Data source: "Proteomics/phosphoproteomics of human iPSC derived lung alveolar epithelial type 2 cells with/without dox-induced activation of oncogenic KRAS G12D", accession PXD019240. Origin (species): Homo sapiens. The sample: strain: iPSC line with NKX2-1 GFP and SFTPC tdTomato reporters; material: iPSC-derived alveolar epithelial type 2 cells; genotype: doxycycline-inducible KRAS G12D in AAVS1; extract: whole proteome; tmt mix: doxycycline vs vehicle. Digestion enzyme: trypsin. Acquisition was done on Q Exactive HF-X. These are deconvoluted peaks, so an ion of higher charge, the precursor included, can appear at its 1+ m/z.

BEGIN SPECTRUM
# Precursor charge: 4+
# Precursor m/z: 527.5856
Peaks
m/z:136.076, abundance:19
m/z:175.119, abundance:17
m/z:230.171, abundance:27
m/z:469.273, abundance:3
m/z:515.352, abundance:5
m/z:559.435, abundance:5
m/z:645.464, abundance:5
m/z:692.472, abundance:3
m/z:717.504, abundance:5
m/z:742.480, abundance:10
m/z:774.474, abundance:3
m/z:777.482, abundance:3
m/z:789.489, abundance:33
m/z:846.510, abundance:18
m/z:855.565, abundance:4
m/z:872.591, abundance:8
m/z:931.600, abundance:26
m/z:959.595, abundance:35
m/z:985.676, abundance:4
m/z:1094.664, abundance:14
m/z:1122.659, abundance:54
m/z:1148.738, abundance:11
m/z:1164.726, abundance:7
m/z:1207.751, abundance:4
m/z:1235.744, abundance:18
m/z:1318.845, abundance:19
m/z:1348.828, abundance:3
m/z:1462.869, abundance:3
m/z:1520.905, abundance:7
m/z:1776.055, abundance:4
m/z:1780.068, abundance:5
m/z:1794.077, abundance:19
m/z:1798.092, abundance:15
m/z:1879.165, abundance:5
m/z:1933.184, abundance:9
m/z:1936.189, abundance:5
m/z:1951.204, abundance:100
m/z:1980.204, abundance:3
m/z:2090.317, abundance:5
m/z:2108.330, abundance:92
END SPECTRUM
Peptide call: [TMT6plex]-K[TMT6plex]SDGIYIINLK[TMT6plex]R
How sure: 99%
Modified residues: a TMT 6/10/11-plex tag on the N-terminus, a TMT 6/10/11-plex tag on K1 and a TMT 6/10/11-plex tag on K11
Elemental formula: C88[13C]12H170N21[15N]3O24
Monoisotopic mass: 2106.3133 Da
Precursor mass error: -0.0 ppm
Explained intensity: 55%
Backbone bonds with an ion: 9 of 11
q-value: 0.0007
Order not shown by the fragments: S2-D3, L10-K11
Annotated peaks: 136.076 is Imm-Y, 175.119 is y_1, 230.171 is tag ion, 515.352 is y_2-NH3, 559.435 is a_1, 645.464 is y_3, 742.480 is y_4-NH3, 789.489 is b_3, 846.510 is b_4, 855.565 is y_5-NH3, 872.591 is y_5, 931.600 is a_5, 959.595 is b_5, 985.676 is y_6, 1094.664 is a_6, 1122.659 is b_6, 1148.738 is y_7, 1207.751 is a_7, 1235.744 is b_7, 1318.845 is y_9, 1348.828 is b_8, 1462.869 is b_9, 1520.905 is y_11